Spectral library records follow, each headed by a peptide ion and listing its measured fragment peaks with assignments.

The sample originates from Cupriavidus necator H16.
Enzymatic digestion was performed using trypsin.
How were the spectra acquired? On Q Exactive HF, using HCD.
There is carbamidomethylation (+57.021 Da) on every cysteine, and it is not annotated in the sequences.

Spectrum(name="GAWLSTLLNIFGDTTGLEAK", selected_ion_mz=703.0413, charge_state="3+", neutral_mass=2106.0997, peakList=[(147.113, 0.048, "y1"), (159.092, 0.826, "imm W"), (177.112, 0.033), (183.113, 0.029), (187.087, 0.163), (187.144, 0.035, "internal TL-CO"), (200.140, 0.140, "y2-H2O"), (205.098, 0.042, "internal FG"), (215.139, 0.049, "internal TL"), (218.150, 0.122, "y2"), (228.134, 0.157, "internal LN"), (233.164, 0.036), (272.176, 0.055), (284.161, 0.135, "internal LST-H2O"), (297.135, 0.055, "b3-H2O"), (302.171, 0.069, "internal LST"), (315.145, 0.478, "b3"), (320.124, 0.040, "internal FGD"), (329.182, 0.076, "y3-H2O"), (341.218, 0.091, "internal LLN"), (347.193, 0.092, "y3"), (397.244, 0.035), (400.235, 0.056, "a4"), (415.255, 0.049, "internal LSTL"), (428.230, 0.118, "b4"), (442.267, 0.036, "y4-H2O"), (460.276, 0.044, "y4"), (512.269, 0.049), (515.262, 0.049, "b5"), (517.299, 0.166, "y5"), (519.757, 0.032, "y10++"), (529.299, 0.064), (541.312, 0.031), (571.335, 0.031), (598.298, 0.046, "b6-H2O"), (618.347, 0.165, "y6"), (625.356, 0.040), (642.382, 0.077), (674.301, 0.052), (693.378, 0.041), (711.383, 0.086, "b7-H2O"), (719.393, 0.212, "y7"), (729.394, 0.055, "b7"), (821.367, 0.031), (824.468, 0.050, "b8-H2O"), (828.469, 0.034), (834.420, 0.207, "y8"), (842.480, 0.056, "b8"), (847.450, 0.054), (873.432, 0.069, "y9-H2O"), (891.442, 1.000, "y9"), (895.566, 0.034), (920.500, 0.032), (938.513, 0.044, "b9-H2O"), (939.504, 0.047), (956.522, 0.074, "b9"), (960.532, 0.056), (1020.498, 0.071, "y10-H2O"), (1038.511, 0.857, "y10"), (1069.604, 0.076, "b10"), (1151.596, 0.112, "y11"), (1248.616, 0.032, "y12-NH3"), (1265.636, 0.135, "y12"), (1378.723, 0.051, "y13")])
Est. probability: 99%

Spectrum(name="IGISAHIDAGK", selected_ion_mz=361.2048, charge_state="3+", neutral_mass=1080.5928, peakList=[(75.056, 0.023), (84.081, 0.066, "imm K-NH3"), (86.097, 1.000, "imm L/I"), (110.072, 0.059, "imm H"), (129.102, 0.072, "y1-H2O"), (130.086, 0.037, "y1-NH3"), (131.082, 0.014), (136.076, 0.013), (143.118, 0.348, "a2"), (147.113, 0.055, "y1"), (171.113, 0.117, "b2"), (186.124, 0.019, "y2-H2O"), (204.135, 0.045, "y2"), (209.104, 0.017, "internal AH"), (210.352, 0.016), (240.134, 0.032), (251.151, 0.013, "internal HI"), (258.145, 0.030, "y3-NH3"), (275.171, 0.113, "y3"), (296.135, 0.040, "internal SAH"), (311.171, 0.014), (320.674, 0.084, "y6++"), (356.193, 0.032, "y7++"), (366.178, 0.023, "internal HID"), (390.199, 0.055, "y4"), (399.709, 0.147, "y8++"), (409.219, 0.026, "internal ISAH"), (437.214, 0.014, "internal AHID"), (438.246, 0.019), (456.251, 0.026, "y9++"), (466.241, 0.027), (484.762, 0.088, "y10++"), (503.283, 0.066, "y5"), (524.247, 0.041), (551.259, 0.011), (579.326, 0.015, "b6"), (595.284, 0.025), (640.341, 0.081, "y6"), (652.305, 0.017), (694.352, 0.031, "y7-NH3"), (711.378, 0.041, "y7"), (780.400, 0.010, "y8-H2O"), (798.411, 0.145, "y8"), (822.411, 0.010)])
Est. probability: 99%

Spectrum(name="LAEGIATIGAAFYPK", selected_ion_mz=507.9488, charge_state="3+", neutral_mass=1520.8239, peakList=[(120.081, 0.354, "imm F"), (129.066, 0.093, "internal GA"), (129.102, 0.093, "y1-H2O"), (136.076, 0.115, "imm Y"), (143.118, 0.082, "internal GI-CO"), (147.113, 0.126, "y1"), (155.082, 0.066), (157.134, 0.220, "a2"), (159.113, 0.038), (171.113, 0.084, "internal GI"), (185.129, 0.232, "b2"), (187.071, 0.054, "internal EG"), (187.144, 0.130, "internal TI-CO"), (191.118, 0.047, "internal AF-CO"), (200.103, 0.101, "internal GAA"), (201.087, 0.060, "internal AE"), (211.355, 0.044), (215.139, 0.051, "internal TI"), (219.113, 0.043, "internal AF"), (219.149, 0.079), (226.155, 0.119, "y2-H2O"), (233.165, 0.086), (242.150, 0.049, "internal GIA"), (244.166, 0.876, "y2"), (258.109, 0.091, "internal AEG"), (261.160, 0.255), (268.166, 0.056), (290.150, 0.062, "internal AAF"), (300.155, 0.055, "internal EGI"), (314.171, 0.045, "b3"), (318.145, 0.040), (319.176, 0.074), (325.187, 0.068), (343.197, 0.096, "a4"), (347.171, 0.129, "internal GAAF"), (353.182, 0.046, "b4-H2O"), (371.193, 0.169, "b4"), (397.208, 0.038), (407.229, 0.295, "y3"), (414.234, 0.043), (436.219, 0.051), (438.271, 0.041), (442.230, 0.068), (454.230, 0.118), (456.282, 0.131, "a5"), (465.213, 0.045), (482.240, 0.128), (484.277, 0.128, "b5"), (510.236, 0.081), (525.267, 0.134), (527.318, 0.071, "a6"), (543.277, 0.065), (554.297, 0.175, "y4"), (555.310, 0.097, "b6"), (567.315, 0.095), (610.357, 0.053), (625.334, 0.297, "y5"), (628.366, 0.059, "a7"), (638.351, 0.224, "b7-H2O"), (656.362, 0.106, "b7"), (696.371, 0.197, "y6"), (753.393, 1.000, "y7"), (866.476, 0.110, "y8"), (967.523, 0.057, "y9")])
Est. probability: 99%